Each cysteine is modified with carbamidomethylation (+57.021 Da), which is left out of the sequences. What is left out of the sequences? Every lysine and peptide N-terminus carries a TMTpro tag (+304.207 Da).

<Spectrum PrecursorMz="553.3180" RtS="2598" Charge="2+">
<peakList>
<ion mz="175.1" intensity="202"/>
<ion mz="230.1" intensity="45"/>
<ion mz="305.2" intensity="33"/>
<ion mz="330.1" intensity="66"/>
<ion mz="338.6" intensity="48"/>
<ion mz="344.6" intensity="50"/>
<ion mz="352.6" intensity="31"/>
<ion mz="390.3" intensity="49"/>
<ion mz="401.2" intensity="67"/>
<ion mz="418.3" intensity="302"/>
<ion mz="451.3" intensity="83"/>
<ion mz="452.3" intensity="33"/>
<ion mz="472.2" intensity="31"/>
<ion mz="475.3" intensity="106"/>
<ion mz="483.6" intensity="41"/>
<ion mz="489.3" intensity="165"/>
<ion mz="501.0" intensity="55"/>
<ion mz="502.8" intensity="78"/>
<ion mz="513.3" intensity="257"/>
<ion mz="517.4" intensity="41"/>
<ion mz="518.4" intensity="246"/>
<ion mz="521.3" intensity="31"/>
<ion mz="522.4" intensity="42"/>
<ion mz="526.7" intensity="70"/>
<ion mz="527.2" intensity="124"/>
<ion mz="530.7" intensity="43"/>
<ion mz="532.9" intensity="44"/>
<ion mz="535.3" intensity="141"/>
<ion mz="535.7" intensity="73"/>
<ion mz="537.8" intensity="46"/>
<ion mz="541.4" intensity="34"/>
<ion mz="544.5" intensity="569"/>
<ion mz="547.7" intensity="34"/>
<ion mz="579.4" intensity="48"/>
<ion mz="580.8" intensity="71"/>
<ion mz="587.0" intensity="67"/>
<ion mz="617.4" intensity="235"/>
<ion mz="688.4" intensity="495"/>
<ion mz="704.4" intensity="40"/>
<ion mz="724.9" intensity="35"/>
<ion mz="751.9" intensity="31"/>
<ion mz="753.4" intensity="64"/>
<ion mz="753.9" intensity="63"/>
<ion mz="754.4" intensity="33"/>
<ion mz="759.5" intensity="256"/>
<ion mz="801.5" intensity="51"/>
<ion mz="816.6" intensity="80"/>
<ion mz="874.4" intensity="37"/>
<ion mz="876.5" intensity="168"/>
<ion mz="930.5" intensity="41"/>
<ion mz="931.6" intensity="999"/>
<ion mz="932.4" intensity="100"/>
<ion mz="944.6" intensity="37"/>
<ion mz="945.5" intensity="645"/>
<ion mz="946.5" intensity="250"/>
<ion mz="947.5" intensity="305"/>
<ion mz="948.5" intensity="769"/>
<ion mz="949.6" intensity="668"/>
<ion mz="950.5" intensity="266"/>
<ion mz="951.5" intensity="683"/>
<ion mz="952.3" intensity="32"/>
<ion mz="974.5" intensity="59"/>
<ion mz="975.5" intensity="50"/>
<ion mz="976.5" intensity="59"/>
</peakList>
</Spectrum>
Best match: LAQAAGDR
Conf.: very strong, 99%
Modifications: only the fixed ones
Share of listed intensity explained: 37%
Bonds covered: 4 of 7
Matched peaks: y1 175.1; y7 688.4; y7^2 344.6; b5 759.5; b6 816.6; b7 931.6; y3-NH3 330.1; y4-NH3 401.2; y5-NH3 472.2; a1 390.3; y4 or b1 418.3; y5 or b2 489.3; b3 or y6 617.4; parent-H2O^2 544.5; b7 13C 932.4

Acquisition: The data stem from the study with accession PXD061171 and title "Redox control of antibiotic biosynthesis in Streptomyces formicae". Sample from Streptomyces formicae. Recorded for this sample: material: whole-cell biomass; medium: SFM agar; time: 5 days growth. Cleaved with trypsin. How were the spectra acquired? On Orbitrap Eclipse, using CID. Low-resolution MS/MS; allow 0.5 m/z on fragment masses.